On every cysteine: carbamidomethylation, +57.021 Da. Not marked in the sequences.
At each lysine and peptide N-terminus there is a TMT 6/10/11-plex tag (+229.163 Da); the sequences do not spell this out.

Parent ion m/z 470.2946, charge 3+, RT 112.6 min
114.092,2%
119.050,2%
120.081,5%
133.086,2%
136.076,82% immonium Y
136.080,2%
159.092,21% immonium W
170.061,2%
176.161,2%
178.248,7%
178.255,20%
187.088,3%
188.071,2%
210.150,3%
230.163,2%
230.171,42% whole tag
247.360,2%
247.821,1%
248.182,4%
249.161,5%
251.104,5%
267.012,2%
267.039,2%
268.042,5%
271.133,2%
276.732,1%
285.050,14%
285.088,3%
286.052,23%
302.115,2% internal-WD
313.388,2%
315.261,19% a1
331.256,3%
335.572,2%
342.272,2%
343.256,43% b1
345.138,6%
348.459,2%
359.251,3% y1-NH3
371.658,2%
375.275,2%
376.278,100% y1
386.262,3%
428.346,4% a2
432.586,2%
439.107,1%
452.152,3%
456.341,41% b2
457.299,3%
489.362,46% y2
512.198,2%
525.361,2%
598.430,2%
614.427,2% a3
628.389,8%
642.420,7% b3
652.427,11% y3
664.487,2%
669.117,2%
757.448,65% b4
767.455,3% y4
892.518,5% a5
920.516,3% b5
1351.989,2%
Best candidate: IIWDYIK
Match confidence: 0.99
Could also be: none close
Elemental formula: C64[13C]8H111N11[15N]2O15
Mass error: +6.2 ppm
Matched intensity: 74%
Source protein: Isocitrate dehydrogenase [NADP] (Dhaf_1523, B8FP50)

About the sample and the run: Organism of origin: Desulfitobacterium hafniense DCB-2. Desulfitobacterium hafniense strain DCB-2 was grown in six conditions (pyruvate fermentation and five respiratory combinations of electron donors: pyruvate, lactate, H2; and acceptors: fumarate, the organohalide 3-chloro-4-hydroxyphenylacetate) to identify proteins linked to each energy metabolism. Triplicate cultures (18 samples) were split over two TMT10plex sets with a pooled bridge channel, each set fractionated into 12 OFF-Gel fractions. Sample details: strain: DCB-2; material: cells; extract: OFF-Gel peptide fraction; fraction: 07. Protease: trypsin. Fragmentation was carried out by HCD, with Orbitrap Fusion Lumos as the instrument.